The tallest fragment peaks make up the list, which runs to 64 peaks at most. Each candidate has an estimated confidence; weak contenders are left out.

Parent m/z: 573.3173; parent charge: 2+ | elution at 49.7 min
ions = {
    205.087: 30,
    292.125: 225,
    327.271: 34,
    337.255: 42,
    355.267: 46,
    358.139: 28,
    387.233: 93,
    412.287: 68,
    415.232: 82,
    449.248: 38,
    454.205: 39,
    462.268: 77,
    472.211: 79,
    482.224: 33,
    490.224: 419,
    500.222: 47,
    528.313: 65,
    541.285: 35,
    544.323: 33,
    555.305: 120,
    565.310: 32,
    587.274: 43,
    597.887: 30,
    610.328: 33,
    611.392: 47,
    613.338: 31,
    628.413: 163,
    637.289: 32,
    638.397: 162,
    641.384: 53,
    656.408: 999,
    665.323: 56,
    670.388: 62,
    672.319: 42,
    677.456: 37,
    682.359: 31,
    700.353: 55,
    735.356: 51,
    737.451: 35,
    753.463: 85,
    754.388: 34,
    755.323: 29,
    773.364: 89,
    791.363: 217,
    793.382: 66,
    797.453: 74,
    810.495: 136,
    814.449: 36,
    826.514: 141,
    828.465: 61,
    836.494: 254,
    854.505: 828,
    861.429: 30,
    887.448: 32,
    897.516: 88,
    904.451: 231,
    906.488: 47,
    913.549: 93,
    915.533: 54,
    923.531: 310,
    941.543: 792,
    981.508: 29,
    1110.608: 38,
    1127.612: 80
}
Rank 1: KLLGPFPTSW (very strong)
Modifications: none
Formula: C57H84N12O13
Calculated monoisotopic mass: 1144.6281 Da
Mass error: -7.0 ppm
Intensity explained: 73%
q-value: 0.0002
Protein's organism: Homo sapiens
Precursor neutral mass: 1144.620 Da
Peak identities: 292.125 y2 | 327.271 a3 | 337.255 b3-H2O | 355.267 b3 | 412.287 b4 | 415.232 internal-LGPF | 462.268 b9-H2O^2 | 472.211 y4-H2O | 490.224 y4 | 628.413 a6 | 637.289 y5 | 638.397 b6-H2O | 656.408 b6 | 753.463 b7 | 773.364 y7-H2O | 791.363 y7 | 826.514 a8 | 836.494 b8-H2O | 854.505 b8 | 904.451 y8 | 913.549 a9 | 923.531 b9-H2O | 941.543 b9

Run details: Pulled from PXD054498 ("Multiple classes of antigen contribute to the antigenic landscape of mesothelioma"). Organism of origin: Homo sapiens. Sample conditions: material: pleural effusion cells; clinical group: epithelioid malignant pleural mesothelioma; extract: HLA class I peptides (W6/32 immunoprecipitation). Enzyme field: none; sample not digested. Data acquired on Bruker Daltonics timsTOF series.